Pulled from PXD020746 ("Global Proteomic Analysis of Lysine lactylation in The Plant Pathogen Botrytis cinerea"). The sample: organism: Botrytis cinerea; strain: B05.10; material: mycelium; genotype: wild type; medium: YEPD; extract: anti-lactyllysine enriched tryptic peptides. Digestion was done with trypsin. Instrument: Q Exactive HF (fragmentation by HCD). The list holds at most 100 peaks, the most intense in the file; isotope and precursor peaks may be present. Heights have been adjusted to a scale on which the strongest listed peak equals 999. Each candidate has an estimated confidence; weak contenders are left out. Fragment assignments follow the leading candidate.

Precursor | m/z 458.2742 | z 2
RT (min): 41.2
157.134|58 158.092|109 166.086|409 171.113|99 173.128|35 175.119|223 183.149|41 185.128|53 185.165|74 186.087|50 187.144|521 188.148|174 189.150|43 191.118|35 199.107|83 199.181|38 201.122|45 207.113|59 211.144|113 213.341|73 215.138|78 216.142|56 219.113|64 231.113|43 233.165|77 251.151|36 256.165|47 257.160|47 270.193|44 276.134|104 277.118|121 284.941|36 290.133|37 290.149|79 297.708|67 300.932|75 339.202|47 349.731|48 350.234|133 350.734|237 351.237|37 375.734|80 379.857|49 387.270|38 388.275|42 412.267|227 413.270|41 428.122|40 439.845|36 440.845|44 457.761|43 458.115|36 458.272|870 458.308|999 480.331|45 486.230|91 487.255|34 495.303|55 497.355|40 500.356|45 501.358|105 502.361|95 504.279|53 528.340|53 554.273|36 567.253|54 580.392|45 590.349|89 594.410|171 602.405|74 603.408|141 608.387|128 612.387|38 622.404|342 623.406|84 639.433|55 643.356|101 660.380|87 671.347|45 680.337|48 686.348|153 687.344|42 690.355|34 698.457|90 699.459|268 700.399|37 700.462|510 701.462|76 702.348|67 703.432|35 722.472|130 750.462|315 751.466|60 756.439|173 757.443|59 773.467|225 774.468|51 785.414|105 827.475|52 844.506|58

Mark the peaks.
| m/z | ion |
|---|---|
| 166.09 | y1 +F |
| 504.28 | y4 +PLQ |
| 660.38 | y5 +R |
| 773.47 | y6 +L |
| 844.51 | y7 +A |
| 256.17 | b3 +AAL |
| 412.27 | b4 +R |
| 622.40 | b6 +PL |
| 750.46 | b7 +Q |
| 375.73 | b7^2+ |
| 276.13 | y2-H2O |
| 277.12 | y2-NH3 |
| 487.26 | y4-NH3 |
| 643.36 | y5-NH3 |
| 756.44 | y6-NH3 |
| 827.48 | y7-NH3 |
| 594.41 | a6 |
| 722.47 | a7 |
| 458.27 | prec^2+ |
| 339.20 | PLQ internal |
| 480.33 | LRPL internal |
| 495.30 | RPLQ internal |
| 413.27 | b4 isotope |
| 623.41 | b6 isotope |
| 751.47 | b7 isotope |
| 757.44 | y6-NH3 isotope |
| 774.47 | y6 isotope |

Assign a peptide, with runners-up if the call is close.
AALRPLQF
Confidence: very strong, 99%
Competing matches: none

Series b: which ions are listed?
b3, b4, b6 and b7.

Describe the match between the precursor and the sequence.
That is an error of +0.1 ppm, since the calculated m/z is 458.2742.

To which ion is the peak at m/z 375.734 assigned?
Peak m/z 375.734 -> b7^2+: the first 7 residues (AALRPLQ), charge 2+.